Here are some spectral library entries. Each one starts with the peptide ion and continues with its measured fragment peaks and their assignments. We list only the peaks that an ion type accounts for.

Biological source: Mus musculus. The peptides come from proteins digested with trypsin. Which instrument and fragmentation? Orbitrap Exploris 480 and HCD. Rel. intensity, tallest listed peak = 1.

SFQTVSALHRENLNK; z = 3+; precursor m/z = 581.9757
101.071; 0.23 imm. Q
110.071; 0.20 imm. H
120.081; 0.27 imm. F
129.102; 0.21 y1-H2O
130.086; 0.08 y1-NH3
147.113; 0.12 y1
207.113; 1.00 a2
212.103; 0.08 QT-H2O internal
223.155; 0.07 LH-CO internal
230.113; 0.07 QT internal
235.108; 0.12 b2
251.151; 0.08 LH internal
261.156; 0.09 y2
591.322; 0.18 y10²⁺
640.856; 0.13 y11²⁺
682.864; 0.08 y12-NH3²⁺
691.380; 0.22 y12²⁺
746.403; 0.08 y13-H2O²⁺
746.899; 0.24 y13-NH3²⁺
755.413; 0.09 y13²⁺
910.485; 0.12 y7
1181.640; 0.14 y10
Match confidence: 0.99

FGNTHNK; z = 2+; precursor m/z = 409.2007
110.071; 0.13 imm. H
120.081; 1.00 imm. F
129.102; 0.07 y1-H2O
130.087; 0.05 y1-NH3
147.113; 0.04 y1
177.102; 0.06 a2
205.096; 0.05 b2
239.114; 0.03 TH internal
252.109; 0.03 HN internal
261.156; 0.07 y2
335.669; 0.03 y6²⁺
353.157; 0.03 NTH internal
398.215; 0.06 y3
467.198; 0.02 NTHN internal
499.263; 0.05 y4
596.281; 0.02 y5-NH3
613.305; 0.05 y5
652.318; 0.02 y6-H2O
653.298; 0.07 y6-NH3
670.328; 0.22 y6
Match confidence: 0.99